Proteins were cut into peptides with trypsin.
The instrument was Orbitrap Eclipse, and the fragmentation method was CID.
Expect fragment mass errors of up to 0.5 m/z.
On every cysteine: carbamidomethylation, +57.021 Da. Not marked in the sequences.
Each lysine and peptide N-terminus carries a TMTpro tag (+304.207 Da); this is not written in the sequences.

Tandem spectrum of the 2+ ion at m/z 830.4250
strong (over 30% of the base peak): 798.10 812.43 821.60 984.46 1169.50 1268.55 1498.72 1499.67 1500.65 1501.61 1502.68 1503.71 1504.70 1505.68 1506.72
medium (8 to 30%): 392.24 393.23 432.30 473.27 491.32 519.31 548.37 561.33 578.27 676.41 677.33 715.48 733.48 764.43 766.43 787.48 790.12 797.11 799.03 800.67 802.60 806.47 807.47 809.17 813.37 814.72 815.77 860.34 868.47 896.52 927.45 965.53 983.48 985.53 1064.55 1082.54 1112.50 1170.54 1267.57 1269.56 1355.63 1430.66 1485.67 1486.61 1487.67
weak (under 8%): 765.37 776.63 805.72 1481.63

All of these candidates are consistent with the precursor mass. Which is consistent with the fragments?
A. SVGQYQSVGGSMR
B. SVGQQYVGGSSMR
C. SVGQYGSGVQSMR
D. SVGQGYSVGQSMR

D = SVGQGYSVGQSMR. How many b and y ions match? 12 for A, 11 for B, 16 for C and 18 for D.

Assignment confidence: 0.99
Peaks accounted for:
mz,ion
392.24,b(1)
393.23,y(3)
473.27,b(2)-H2O
491.32,b(2)
548.37,b(3)
578.27,y(5)
676.41,b(4)
677.33,y(6)
715.48,b(5)-H2O
733.48,b(5)
764.43,y(7)
765.37,y(7) isotope
821.60,prec-H2O++
868.47,a(6)
896.52,b(6)
927.45,y(8)
965.53,b(7)-H2O
983.48,b(7)
984.46,y(9)
985.53,y(9) isotope
1064.55,b(8)-H2O
1082.54,b(8)
1112.50,y(10)
1169.50,y(11)
1170.54,y(11) isotope
1267.57,b(10)
1268.55,y(12)
1269.56,y(12) isotope
1485.67,b(12)
1486.61,b(12) isotope